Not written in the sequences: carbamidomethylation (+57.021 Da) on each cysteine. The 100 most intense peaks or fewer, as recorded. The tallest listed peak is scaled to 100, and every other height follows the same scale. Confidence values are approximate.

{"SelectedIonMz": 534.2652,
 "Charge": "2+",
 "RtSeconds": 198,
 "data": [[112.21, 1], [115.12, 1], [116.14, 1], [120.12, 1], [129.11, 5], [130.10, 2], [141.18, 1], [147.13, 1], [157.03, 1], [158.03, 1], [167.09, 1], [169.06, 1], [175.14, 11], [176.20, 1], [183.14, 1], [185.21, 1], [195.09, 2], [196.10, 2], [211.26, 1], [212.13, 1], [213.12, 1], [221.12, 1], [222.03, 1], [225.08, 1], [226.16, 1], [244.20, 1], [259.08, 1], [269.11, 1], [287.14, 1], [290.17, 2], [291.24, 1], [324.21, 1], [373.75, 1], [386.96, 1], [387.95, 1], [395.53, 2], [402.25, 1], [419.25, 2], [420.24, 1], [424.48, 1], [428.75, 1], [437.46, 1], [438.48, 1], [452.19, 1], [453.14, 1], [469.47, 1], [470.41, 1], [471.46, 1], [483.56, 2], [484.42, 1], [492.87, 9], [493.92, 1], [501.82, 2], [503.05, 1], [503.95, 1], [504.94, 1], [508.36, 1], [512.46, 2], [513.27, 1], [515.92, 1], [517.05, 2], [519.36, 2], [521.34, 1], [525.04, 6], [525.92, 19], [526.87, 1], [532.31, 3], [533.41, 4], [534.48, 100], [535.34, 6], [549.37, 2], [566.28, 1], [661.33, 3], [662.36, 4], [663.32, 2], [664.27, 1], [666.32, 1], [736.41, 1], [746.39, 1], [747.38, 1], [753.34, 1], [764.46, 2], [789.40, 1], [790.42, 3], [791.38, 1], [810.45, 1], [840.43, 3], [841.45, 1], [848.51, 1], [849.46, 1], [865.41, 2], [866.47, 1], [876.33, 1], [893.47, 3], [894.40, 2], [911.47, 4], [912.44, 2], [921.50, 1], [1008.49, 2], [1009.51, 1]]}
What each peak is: 120.12 [immonium F], 129.11 [a1], 175.14 [y1], 402.25 [b4], 519.36 [y4], 521.34 [a5], 525.04 [precursor-H2O++], 549.37 [b5], 666.32 [y5], 746.39 [b7-H2O], 747.38 [b7-NH3], 753.34 [y6], 764.46 [b7], 840.43 [y7], 841.45 [y7 isotope], 865.41 [a8], 876.33 [b8-NH3], 893.47 [b8], 911.47 [y8], 912.44 [y8 isotope]
Peptide candidates: {"RASSFNTER": "99%"}
Modified residues: none
Formula: C43H70N16O16
Monoisotopic mass: 1066.5156 Da
Error: +0.3 ppm
Share of listed intensity explained: 17%
Backbone bonds with an ion: 7 of 8
From protein: GDP-mannose 4,6-dehydratase (gmd, P0AC90)
Protein positions: 35-43
Neutral mass: 1066.516 Da
Order not shown by the fragments: N6-T7

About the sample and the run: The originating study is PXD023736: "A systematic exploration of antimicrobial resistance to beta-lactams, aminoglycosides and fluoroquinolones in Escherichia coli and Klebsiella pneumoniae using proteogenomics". The sample was prepared from Escherichia coli. Overnight Mueller-Hinton II broth cultures pelleted; lysis in deoxycholate buffer with heat and sonication, reduction, alkylation, acetone precipitation, trypsin digestion; nano-LC C18 90-min gradient, Orbitrap Fusion Lumos DDA, HCD with ion trap MS/MS. Sample conditions: material: cell pellet; medium: Mueller-Hinton II broth; time: overnight culture. Cleaved with trypsin. The fragmentation method was HCD, and the measurements were made on Orbitrap Fusion Lumos. Fragments were measured at unit resolution, so match them within 0.5 m/z.